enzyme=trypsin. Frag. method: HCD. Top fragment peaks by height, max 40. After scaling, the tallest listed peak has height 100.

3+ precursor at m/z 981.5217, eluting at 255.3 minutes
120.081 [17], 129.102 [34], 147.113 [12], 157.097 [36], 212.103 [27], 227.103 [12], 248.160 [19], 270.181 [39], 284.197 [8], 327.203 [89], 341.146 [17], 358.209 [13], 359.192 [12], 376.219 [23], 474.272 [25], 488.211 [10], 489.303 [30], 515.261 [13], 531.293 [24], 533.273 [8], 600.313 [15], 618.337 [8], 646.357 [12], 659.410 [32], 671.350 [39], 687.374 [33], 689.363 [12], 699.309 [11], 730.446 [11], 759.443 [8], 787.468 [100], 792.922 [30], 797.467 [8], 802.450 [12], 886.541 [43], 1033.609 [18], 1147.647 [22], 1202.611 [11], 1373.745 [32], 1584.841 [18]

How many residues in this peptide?
It contains 28 residues.

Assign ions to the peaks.
- y1 +K, 147.113
- y2 +T, 248.160
- y3 +Q, 376.219
- y4 +I, 489.303
- y6 +GI, 659.410
- y7 +A, 730.446
- y8 +G, 787.468
- y9 +V, 886.541
- y10 +F, 1033.609
- y11 +N, 1147.647
- y13 +PE, 1373.745
- y13 2+, 687.374
- y15 +PN, 1584.841
- y15 2+, 792.922
- b1 +[+43.0058]-L, 157.097
- b2 +L, 270.181
- b3 +G, 327.203
- b4 +F, 474.272
- b5 +G, 531.293
- b7 +SA, 689.363
- b8 +L, 802.450
- y3-H2O, 358.209
- y3-NH3, 359.192
- b6-H2O, 600.313
- b7-H2O, 671.350
- a1, 129.102
- internal-PN, 212.103
- internal-PE, 227.103
- internal-GII, 284.197
- internal-NPE, 341.146
- internal-PENF, 488.211
- internal-PNPENF, 699.309
- immonium F, 120.081

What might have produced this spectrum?
[+43.0058]-LLGFGSALLDNVDPNPENFVGAGIIQTK
Confidence: secure, 99%

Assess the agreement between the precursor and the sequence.
Error in ppm: +8.4 (calculated m/z 981.5135).